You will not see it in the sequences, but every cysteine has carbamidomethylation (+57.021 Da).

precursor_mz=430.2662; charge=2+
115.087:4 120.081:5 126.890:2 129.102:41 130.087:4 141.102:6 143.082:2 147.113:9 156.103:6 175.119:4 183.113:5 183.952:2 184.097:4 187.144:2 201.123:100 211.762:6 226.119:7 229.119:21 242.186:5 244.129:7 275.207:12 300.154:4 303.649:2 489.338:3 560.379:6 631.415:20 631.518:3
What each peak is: 147.113 (y1 +K) | 275.207 (y2 +K) | 489.338 (y4 +TI) | 560.379 (y5 +A) | 631.415 (y6 +A) | 229.119 (b2 +DL) | 300.154 (b3 +A) | 129.102 (y1-H2O) | 130.087 (y1-NH3) | 201.123 (a2) | 115.087 (internal-AA-CO) | 143.082 (internal-AA) | 226.119 (internal-AAT-H2O) | 242.186 (internal-IK) | 244.129 (internal-AAT)
Rank 1: DLAATIKK
Conf.: confident
Monoisotopic mass: 858.5175 Da
Matched intensity: 83%
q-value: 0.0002
Neutral mass: 858.518 Da

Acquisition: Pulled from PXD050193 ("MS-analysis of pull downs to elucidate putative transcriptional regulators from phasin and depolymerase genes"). Organism(s): Cupriavidus necator H16. Sample details: strain: Re2058/pCB113 (derived from H16); material: promoter pull-down eluate from crude protein extract; medium: mineral salts medium with canola oil and urea; treatment: promoter DNA pull-down. Proteins were digested with trypsin. Tandem mass spectra were obtained on Q Exactive HF. Fragments with a clear isotope pattern were recalculated as singly charged ions.